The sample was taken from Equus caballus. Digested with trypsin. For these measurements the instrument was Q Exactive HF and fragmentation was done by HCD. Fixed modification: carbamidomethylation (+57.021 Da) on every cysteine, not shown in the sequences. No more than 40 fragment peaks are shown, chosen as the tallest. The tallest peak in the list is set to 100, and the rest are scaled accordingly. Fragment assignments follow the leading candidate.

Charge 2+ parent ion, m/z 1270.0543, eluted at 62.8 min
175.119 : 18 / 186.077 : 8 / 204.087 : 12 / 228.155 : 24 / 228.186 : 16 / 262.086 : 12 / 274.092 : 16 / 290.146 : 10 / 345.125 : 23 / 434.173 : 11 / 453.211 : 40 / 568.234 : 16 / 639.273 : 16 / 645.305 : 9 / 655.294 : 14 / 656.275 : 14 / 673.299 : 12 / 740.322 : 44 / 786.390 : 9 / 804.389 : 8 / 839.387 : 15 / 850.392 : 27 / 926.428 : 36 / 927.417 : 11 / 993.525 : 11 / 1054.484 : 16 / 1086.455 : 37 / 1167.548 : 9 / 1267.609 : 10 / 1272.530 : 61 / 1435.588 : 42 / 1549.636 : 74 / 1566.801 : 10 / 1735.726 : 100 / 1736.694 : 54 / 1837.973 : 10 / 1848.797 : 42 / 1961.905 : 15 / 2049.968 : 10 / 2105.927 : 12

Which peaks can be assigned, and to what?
{"175.119": "y1", "290.146": "y2", "453.211": "y3", "568.234": "y4", "639.273": "y5", "740.322": "y6", "839.387": "y7", "926.428": "y8", "1086.455": "y9", "1272.530": "y10", "1435.588": "y11", "1549.636": "y12", "1735.726": "y13", "1848.797": "y14", "1961.905": "y15", "2105.927": "y17", "262.086": "b2", "434.173": "b4", "804.389": "b8", "345.125": "b3-18", "673.299": "b7-18", "786.390": "b8-18"}

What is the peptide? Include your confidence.
CTTAGSLLWNYWCSVTADYDR (0.99)

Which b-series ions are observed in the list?
b2, b4 and b8.

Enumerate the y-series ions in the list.
y1, y2, y3, y4, y5, y6, y7, y8, y9, y10, y11, y12, y13, y14, y15 and y17.

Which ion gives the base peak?
m/z 1735.726 is due to y13, that is, the last 13 residues (WNYWCSVTADYDR), charge 1+.

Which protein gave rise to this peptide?
Fibronectin type-II domain-containing protein (A0A3Q2I063), residues 115 to 135; the same sequence is also encoded elsewhere (other genes: 3).